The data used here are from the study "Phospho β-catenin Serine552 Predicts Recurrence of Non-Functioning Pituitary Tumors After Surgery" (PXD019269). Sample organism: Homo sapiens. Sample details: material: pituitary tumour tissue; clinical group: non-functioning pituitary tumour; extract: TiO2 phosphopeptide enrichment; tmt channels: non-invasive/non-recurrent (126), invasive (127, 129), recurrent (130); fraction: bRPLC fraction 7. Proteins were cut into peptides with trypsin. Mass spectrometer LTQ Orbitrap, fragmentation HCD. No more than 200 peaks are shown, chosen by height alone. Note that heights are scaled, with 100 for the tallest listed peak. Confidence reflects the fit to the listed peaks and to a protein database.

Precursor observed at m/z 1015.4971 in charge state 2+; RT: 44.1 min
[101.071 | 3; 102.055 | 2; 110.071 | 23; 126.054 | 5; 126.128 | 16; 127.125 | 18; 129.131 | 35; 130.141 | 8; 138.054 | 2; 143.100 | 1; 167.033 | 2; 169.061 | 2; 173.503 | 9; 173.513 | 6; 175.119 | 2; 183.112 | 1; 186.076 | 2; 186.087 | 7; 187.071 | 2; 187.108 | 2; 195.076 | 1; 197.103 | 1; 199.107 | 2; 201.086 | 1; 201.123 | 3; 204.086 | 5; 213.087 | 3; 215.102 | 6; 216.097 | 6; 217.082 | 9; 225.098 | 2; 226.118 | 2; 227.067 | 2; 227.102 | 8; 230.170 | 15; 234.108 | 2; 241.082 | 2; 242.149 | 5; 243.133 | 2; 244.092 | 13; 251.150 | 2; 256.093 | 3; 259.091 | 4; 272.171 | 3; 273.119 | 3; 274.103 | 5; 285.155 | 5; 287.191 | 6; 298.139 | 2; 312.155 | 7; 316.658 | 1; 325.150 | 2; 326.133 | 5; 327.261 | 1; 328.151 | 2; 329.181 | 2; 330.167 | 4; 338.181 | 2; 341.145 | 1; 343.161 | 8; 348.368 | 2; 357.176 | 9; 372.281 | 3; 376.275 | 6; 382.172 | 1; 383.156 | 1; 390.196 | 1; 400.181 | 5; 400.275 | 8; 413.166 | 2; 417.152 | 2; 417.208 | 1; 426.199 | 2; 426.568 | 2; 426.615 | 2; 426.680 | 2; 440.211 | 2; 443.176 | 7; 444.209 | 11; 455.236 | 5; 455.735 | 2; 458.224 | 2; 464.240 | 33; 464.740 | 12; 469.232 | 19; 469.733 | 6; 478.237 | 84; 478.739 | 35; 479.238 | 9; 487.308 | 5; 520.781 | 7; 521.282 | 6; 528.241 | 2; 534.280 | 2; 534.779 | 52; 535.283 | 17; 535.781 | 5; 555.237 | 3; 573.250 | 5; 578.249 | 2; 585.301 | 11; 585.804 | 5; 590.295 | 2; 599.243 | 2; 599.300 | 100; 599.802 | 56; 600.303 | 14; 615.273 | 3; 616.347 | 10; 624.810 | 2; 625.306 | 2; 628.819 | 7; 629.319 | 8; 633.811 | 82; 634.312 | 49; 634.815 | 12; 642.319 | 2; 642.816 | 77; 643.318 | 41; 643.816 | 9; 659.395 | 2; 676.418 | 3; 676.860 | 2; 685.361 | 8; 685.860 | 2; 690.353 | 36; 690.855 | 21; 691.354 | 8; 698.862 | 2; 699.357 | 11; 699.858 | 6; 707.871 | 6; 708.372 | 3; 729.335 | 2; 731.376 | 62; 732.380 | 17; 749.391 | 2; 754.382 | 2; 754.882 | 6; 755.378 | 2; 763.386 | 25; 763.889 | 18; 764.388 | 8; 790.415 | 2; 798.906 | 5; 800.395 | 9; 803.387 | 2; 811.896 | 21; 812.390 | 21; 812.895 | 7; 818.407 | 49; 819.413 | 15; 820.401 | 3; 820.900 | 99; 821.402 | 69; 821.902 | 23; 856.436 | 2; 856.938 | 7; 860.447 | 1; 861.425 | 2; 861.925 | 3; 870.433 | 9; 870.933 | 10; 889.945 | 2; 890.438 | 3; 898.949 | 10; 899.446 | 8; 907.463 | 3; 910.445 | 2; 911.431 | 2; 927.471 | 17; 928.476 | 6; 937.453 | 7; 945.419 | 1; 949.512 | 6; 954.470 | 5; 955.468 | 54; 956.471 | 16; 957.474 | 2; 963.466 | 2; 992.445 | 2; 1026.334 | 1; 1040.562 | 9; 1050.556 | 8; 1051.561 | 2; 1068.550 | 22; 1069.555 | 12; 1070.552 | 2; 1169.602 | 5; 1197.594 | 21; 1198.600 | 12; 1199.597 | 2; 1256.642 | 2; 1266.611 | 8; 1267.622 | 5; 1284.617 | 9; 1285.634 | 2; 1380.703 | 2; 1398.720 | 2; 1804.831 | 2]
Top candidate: (tmt)-GISEDSHLESLQDVGQS
Conf.: 0.99
Competing matches: nothing close
Theoretical neutral mass: 2028.9803 Da
Share of listed intensity explained: 77%
Observed mass: 2028.980 Da
Order taken from the database: Q16-S17
Marked peaks: 599.300 [b9^2] | 820.900 [b13^2] | 633.811 [b10-H2O^2] | 642.816 [b10^2] | 821.402 [b13^2+i] | 731.376 [b5] | 599.802 [b9^2+i] | 955.468 [b7] | 534.779 [b8^2] | 818.407 [b6] | 634.312 [b10-H2O^2+i] | 643.318 [b10^2+i] | 690.353 [b11-H2O^2] | 129.131 [reporter] | 763.386 [b12^2] | 110.071 [imm. H] | 821.902 [b13^2+2i] | 1068.550 [b8] | 812.390 [b13-H2O^2+i] | 1197.594 [b9] | 811.896 [b13-H2O^2] | 690.855 [b11-H2O^2+i] | 127.125 [reporter] | 763.889 [b12^2+i] | 927.471 [a7] | 732.380 [b5+i] | 535.283 [b8^2+i] | 956.471 [b7+i] | 126.128 [reporter] | 230.170 [cleaved tag] | 819.413 [b6+i] | 600.303 [b9^2+2i] | 244.092 [int. QD] | 1069.555 [b8+i] | 1198.600 [b9+i] | 634.815 [b10-H2O^2+2i] | 444.209 [int. SLQD] | 699.357 [b11^2] | 616.347 [b4] | 870.933 [b14^2+i] | 898.949 [b15^2] | 800.395 [b6-H2O] | 1040.562 [a8] | 643.816 [b10^2+2i] | 357.176 [int. LQD] | 870.433 [b14^2] | 1284.617 [b10] | 217.082 [y2-NH3] | 343.161 [int. QDV] | 400.275 [b2] | 899.446 [b15^2+i] | 691.354 [b11-H2O^2+2i] | 130.141 [reporter] | 1266.611 [b10-H2O] | 764.388 [b12^2+2i] | 937.453 [b7-H2O] | 312.155 [int. ISE-H2O] | 186.087 [int. GQ] | 812.895 [b13-H2O^2+2i] | 699.858 [b11^2+i] | 928.476 [a7+i] | 287.191 [b1] | 215.102 [int. DV] | 216.097 [y2-H2O] | 242.149 [int. LQ] | 487.308 [b3] | 954.470 [b16-NH3^2] | 1169.602 [a9] | 535.781 [b8^2+2i] | 1267.622 [b10-H2O+i] | 274.103 [y3-NH3] | 400.181 [int. QDVG] | 285.155 [int. VGQ] | 330.167 [int. ISE] | 372.281 [a2] | 101.071 [imm. Q] | 201.123 [int. IS] | 890.438 [b15-NH3^2] | 615.273 [y6-H2O] | 861.925 [b14-NH3^2] | 273.119 [y3-H2O] | 234.108 [y2] | 1070.552 [b8+2i] | 1199.597 [b9+2i] | 957.474 [b7+2i] | 754.382 [b12-H2O^2] | 790.415 [a6] | 187.108 [int. DV-CO] | 102.055 [imm. E] | 729.335 [y7-NH3] | 243.133 [int. LE] | 590.295 [b9-H2O^2] | 329.181 [int. SLQ] | 861.425 [b14-H2O^2] | 458.224 [int. ESLQ] | 889.945 [b15-H2O^2] | 251.150 [int. HL] | 225.098 [int. SH] | 338.181 [int. SHL] | 945.419 [y9-NH3] | 183.112 [int. IS-H2O] | 390.196 [y4] | 197.103 [int. SH-CO]